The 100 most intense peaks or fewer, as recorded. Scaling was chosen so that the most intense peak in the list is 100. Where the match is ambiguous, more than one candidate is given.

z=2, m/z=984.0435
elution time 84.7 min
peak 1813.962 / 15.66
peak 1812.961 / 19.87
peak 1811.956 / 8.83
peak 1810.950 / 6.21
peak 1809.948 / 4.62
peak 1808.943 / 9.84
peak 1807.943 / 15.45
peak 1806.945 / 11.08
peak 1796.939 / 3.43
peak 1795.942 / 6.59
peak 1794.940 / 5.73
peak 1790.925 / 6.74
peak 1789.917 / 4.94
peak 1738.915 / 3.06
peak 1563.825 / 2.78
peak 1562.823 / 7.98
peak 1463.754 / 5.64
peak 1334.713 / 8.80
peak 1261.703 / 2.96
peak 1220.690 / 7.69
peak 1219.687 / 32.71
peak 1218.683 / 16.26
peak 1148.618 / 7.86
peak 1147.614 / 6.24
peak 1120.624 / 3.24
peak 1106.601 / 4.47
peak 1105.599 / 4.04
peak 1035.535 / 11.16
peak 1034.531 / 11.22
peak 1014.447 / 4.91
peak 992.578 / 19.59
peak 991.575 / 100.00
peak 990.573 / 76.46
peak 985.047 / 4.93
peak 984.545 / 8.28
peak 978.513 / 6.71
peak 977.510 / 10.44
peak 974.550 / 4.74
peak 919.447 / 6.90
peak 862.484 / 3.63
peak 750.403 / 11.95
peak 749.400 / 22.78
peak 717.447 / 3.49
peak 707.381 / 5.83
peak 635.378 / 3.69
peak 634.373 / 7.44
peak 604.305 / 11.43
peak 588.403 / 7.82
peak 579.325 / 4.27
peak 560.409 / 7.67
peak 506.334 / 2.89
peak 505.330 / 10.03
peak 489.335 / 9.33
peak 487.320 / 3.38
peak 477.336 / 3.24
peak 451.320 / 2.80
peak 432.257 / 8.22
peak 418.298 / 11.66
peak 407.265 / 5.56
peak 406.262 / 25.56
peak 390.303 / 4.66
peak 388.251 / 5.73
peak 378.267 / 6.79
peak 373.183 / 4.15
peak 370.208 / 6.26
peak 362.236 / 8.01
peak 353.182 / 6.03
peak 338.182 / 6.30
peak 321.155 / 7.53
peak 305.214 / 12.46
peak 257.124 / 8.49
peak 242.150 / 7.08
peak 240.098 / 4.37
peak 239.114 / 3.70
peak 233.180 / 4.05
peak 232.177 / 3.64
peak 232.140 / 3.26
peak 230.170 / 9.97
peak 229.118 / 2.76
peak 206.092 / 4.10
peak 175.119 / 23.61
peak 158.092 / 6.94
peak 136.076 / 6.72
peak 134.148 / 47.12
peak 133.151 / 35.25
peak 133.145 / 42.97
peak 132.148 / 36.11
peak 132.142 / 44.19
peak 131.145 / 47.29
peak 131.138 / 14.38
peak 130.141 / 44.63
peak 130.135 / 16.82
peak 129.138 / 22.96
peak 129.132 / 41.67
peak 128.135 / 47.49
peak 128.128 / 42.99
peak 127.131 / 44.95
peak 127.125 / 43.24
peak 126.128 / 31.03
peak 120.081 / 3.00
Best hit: [TMTpro]-TVEDLDGLIQQIYR
Confidence in the match: 0.99
Chemical formula: C81[13C]7H144N20[15N]2O28
Intensity explained: 66%
Cleavages seen: 12 of 13
Source protein: A kinase (PRKA) anchor protein 8-like (Akap8l, A0A9K3Y6N0)
Location: 450-463
Species: Rattus norvegicus
Observed mass: 1966.072 Da
Ions assigned: 990.573 y8+ | 128.135 reporter | 131.145 reporter | 134.148 reporter | 127.131 reporter | 130.141 reporter | 132.142 reporter | 127.125 reporter | 128.128 reporter | 133.145 reporter | 129.132 reporter | 132.148 reporter | 133.151 reporter | 126.128 reporter | 406.262 b1+ | 175.119 y1+ | 129.138 reporter | 749.400 b4+ | 130.135 reporter | 1218.683 y10+ | 131.138 reporter | 305.214 whole tag | 750.403 b4+ 13C | 1034.531 b7+ | 1035.535 b7+ 13C | 977.510 b6+ | 505.330 b2+ | 1148.618 b8+ 13C | 321.155 y2-NH3+ | 634.373 b3+ | 158.092 y1-NH3+ | 378.267 a1+ | 136.076 immonium Y | 978.513 b6+ 13C | 338.182 y2+ | 370.208 internal IQQ | 1147.614 b8+ | 707.381 y5+ | 407.265 b1+ 13C | 1106.601 y9+ 13C | 579.325 y4+ | 1105.599 y9+ | 635.378 b3+ 13C | 862.484 b5+ | 487.320 b2-H2O+ | 477.336 a2+ | 506.334 b2+ 13C

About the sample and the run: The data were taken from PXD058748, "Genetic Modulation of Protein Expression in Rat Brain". Sample species: Rattus norvegicus. Recorded for this sample: material: whole brain. Proteolysis: trypsin. MS2 spectra: HCD, acquired on Orbitrap Fusion.